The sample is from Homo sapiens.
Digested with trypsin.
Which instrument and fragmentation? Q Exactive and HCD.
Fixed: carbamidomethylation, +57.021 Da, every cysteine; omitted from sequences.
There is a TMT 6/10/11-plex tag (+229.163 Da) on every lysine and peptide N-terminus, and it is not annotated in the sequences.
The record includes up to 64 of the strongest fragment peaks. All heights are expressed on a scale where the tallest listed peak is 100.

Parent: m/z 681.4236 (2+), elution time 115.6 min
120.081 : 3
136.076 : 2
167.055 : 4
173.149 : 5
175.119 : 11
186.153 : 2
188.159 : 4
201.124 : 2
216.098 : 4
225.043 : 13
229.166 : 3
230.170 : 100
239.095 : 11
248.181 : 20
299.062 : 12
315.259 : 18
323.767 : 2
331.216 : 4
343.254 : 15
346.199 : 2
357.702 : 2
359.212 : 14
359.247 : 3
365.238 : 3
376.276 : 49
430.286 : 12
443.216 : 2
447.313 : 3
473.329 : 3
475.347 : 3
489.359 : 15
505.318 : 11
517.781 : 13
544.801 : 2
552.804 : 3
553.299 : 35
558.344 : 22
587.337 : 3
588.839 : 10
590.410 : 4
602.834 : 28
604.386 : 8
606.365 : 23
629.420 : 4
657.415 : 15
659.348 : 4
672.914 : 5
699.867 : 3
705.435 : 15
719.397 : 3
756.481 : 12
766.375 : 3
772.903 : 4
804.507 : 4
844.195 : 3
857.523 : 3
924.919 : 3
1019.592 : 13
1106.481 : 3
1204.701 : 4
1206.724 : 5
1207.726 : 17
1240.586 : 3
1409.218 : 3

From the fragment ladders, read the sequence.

With m/z 681.4236 and charge 2+, the precursor has a neutral mass of 1360.833 Da.

For the y series, read from the C-terminus and start from water plus a proton (19.018):
y1 376.276: +357.258 = K(+229.16)
y2 505.318: +129.042 = E
y3 606.365: +101.047 = T
y4 705.435: +99.070 = V
y5 804.507: +99.072 = V
y7 1019.592: +215.085 = maybe N + T, or Q + S; order not shown
Remaining mass between the last y ion and MH+: 342.25 = L/I with the terminal +229.16

Stepping through the b ions from the N-terminus, beginning from a proton (1.007):
b1 343.254: +342.247 = L/I with the terminal +229.16
b2 430.286: +87.032 = S
b3 558.344: +128.058 = Q
b4 657.415: +99.071 = V
b5 756.481: +99.066 = V
b6 857.523: +101.042 = T
The whole peptide (MH+ - H2O) lies 486.31 above the last b ion, matching maybe E + K(+229.16); order not shown

The peptide ISQVVTEK is the match, with a theoretical mass of 1360.833 Da. The ladders do not distinguish L from I.

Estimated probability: 99%
Peaks accounted for:
m/z 376.28: y1
m/z 505.32: y2
m/z 606.37: y3
m/z 705.44: y4
m/z 804.51: y5
m/z 1019.59: y7
m/z 343.25: b1
m/z 430.29: b2
m/z 558.34: b3
m/z 657.42: b4
m/z 756.48: b5
m/z 857.52: b6
m/z 359.25: y1-NH3
m/z 315.26: a1
m/z 629.42: a4
m/z 672.91: prec-NH3++
m/z 230.17: cleaved tag